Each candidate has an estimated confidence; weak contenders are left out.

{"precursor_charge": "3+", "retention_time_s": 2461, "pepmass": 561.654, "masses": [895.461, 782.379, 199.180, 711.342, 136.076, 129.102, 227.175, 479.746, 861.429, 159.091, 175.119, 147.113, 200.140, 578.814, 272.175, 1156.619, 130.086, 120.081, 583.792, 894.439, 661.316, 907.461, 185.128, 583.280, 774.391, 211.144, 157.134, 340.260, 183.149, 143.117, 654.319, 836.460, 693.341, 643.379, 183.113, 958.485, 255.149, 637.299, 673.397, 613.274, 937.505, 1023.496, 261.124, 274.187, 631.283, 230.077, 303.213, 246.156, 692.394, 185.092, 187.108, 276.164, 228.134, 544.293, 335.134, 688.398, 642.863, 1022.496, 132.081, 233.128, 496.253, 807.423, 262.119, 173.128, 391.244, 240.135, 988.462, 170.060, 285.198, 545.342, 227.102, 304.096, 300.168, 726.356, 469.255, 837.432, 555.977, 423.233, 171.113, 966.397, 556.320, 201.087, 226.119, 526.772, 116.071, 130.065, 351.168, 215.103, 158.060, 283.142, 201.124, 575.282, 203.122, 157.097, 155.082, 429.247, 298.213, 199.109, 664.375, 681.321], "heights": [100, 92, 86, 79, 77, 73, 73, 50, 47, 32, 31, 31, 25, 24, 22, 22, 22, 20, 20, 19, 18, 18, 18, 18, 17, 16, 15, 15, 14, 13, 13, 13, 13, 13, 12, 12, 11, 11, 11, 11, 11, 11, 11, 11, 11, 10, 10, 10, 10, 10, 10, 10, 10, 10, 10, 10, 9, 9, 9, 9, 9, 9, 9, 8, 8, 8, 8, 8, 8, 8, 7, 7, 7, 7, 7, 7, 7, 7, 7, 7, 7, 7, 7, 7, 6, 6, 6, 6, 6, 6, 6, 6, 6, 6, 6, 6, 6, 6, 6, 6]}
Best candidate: WLVKPELEKDNALK (confidence 90%)
PTMs: none | Chemical formula: C78H127N19O22 | Calculated monoisotopic mass: 1681.9403 Da | Bond coverage: 5 of 13 | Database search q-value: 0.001 | Measured neutral mass: 1681.940 Da | Stretches of unproven order: W1-L2, P5-E8, K9-L13
Peak assignments:
* 129.102 = y1-18
* 130.086 = y1-17
* 147.113 = y1
* 159.091 = imm. W
* 272.175 = a2
* 300.168 = b2
* 555.977 = precursor-17(3+)
* 578.814 = y10(2+)
* 642.863 = y11(2+)
* 688.398 = y6
* 692.394 = y12(2+)
* 1156.619 = y10
Likely co-fragmented peptide: LIIAGASAYSR, 2+, precursor 561.32. Ions: y1 175.119, b2 227.175, b3 340.260, y4 496.253, y5 583.280, y6 654.319, y7 711.342, y8 782.379, y9 895.461

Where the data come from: Biological source: Maribacter sp. MAR_2009_72. Sample details: strain: MAR_2009_72 (DSM 29384); material: cells; medium: HaHa_100V with 0.3 g/L casamino acids; treatment: galactose; dose: 2 g/L; time: harvest at OD600 0.25. Proteolytic enzyme: trypsin. Fragmentation by HCD; spectra measured on Q Exactive HF.